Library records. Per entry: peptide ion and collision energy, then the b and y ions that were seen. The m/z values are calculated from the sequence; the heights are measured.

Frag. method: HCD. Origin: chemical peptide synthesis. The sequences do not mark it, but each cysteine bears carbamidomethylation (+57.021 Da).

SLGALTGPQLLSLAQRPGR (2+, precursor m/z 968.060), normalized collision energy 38
"175.12","29" y1|"201.12","33" b2|"258.14","85" b3|"329.18","100" b4|"329.19","100" y3|"442.27","9" b5|
"485.29","3" y4|"613.35","2" y5|"668.40","25" y12++|"684.39","8" y6|"696.91","29" y13++|"747.43","21" y14++|
"797.47","4" y7|"803.97","14" b16++|"803.97","14" y15++|"825.45","5" b9|"839.49","8" y16++|"868.00","10" y17++|
"884.51","13" y8|"938.53","8" b10|"997.59","7" y9|"1110.67","4" y10|"1335.79","5" y12|"1392.81","12" y13|
"1493.85","4" y14

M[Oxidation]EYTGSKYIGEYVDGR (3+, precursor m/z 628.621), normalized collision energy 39
"175.12","42" y1|"232.14","100" y2|"277.09","20" b2|"347.17","15" y3|"440.15","13" b3|"446.24","16" y4|
"609.30","34" y5|"638.28","3" b11++|"672.33","4" y12++|"685.25","2" b6|"722.86","3" y13++|"738.34","14" y6|
"795.36","94" y7|"908.45","40" y8|"1071.51","35" y9|"1199.61","2" y10

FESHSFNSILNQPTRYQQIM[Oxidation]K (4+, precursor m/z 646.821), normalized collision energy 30
"147.11","16" y1|"277.12","8" b2|"294.15","18" y2|"394.21","3" y9+++|"407.23","8" y3|"425.18","6" b7++|
"468.70","18" b8++|"501.21","4" b4|"525.24","3" b9++|"535.29","3" y4|"588.24","9" b5|"590.81","72" y9++|
"641.31","9" b16+++|"654.84","22" y10++|"663.35","4" y5|"666.35","3" y16+++|"695.36","6" y17+++|"702.83","3" b12++|
"711.86","74" y11++|"735.31","5" b6|"741.04","3" y18+++|"764.38","5" b19+++|"768.40","100" y12++|"770.05","3" y19+++|
"824.95","9" y13++|"849.35","11" b7|"868.46","7" y14++|"936.38","43" b8|"1049.47","12" b9|"1162.55","3" b10|
"1180.61","7" y9

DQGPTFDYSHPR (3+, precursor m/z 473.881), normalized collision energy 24
"175.12","1" y1|"205.12","1" y3++|"244.09","31" b2|"248.63","1" y4++|"272.17","16" y2|"301.11","7" b3|
"330.17","4" y5++|"387.68","6" y6++|"409.23","6" y3|"461.21","12" y7++|"496.26","9" y4|"499.21","1" b5|
"511.74","9" y8++|"560.26","34" y9++|"588.78","100" y10++|"652.80","1" y11++|"659.33","10" y5|"761.31","1" b7|
"774.35","13" y6|"921.42","11" y7|"1022.47","7" y8

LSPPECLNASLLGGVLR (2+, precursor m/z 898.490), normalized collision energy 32
"175.12","2" y1|"201.12","1" b2|"288.20","1" y2|"444.29","1" y4|"501.31","3" y5|"614.40","3" y6|
"684.30","1" b6|"727.48","2" y7|"749.91","8" y14++|"798.43","100" y15++|"814.51","5" y8|"841.95","1" y16++|
"885.55","4" y9|"982.47","1" b9|"999.59","7" y10|"1112.68","3" y11|"1272.71","5" y12|"1401.75","3" y13|
"1498.80","8" y14|"1595.86","1" y15

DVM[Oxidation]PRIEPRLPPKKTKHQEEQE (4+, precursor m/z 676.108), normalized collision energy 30
"148.06","100" y1|"215.10","13" b2|"276.12","19" y2|"555.79","6" b9++|"558.66","13" b14+++|"612.33","19" b10++|
"615.67","59" y15+++|"660.86","18" b11++|"723.41","19" b18+++|"766.42","31" b19+++|"773.43","39" b13++|"809.44","86" b20+++|
"852.12","68" b21+++|"857.42","86" b7

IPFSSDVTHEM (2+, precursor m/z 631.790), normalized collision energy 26
"150.06","1" y1|"211.14","9" b2|"279.10","1" y2|"358.21","3" b3|"416.16","4" y3|"445.24","2" b4|
"492.74","6" b9++|"517.21","3" y4|"526.72","3" y9++|"532.28","1" b5|"557.26","16" b10++|"575.25","100" y10++|
"616.28","4" y5|"647.30","2" b6|"731.30","2" y6|"746.37","1" b7|"818.33","7" y7|"847.42","2" b8|
"905.37","17" y8|"984.48","3" b9|"1052.44","22" y9|"1149.49","10" y10

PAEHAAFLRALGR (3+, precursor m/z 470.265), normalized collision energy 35
"169.10","34" b2|"175.12","18" y1|"232.14","2" y2|"253.62","2" b5++|"298.14","15" b3|"343.23","2" y6++|
"345.22","2" y3|"416.26","7" y4|"416.76","5" y7++|"435.20","4" b4|"452.28","21" y8++|"487.80","62" y9++|
"506.24","2" b5|"556.33","93" y10++|"577.27","4" b6|"620.85","81" y11++|"656.37","100" y12++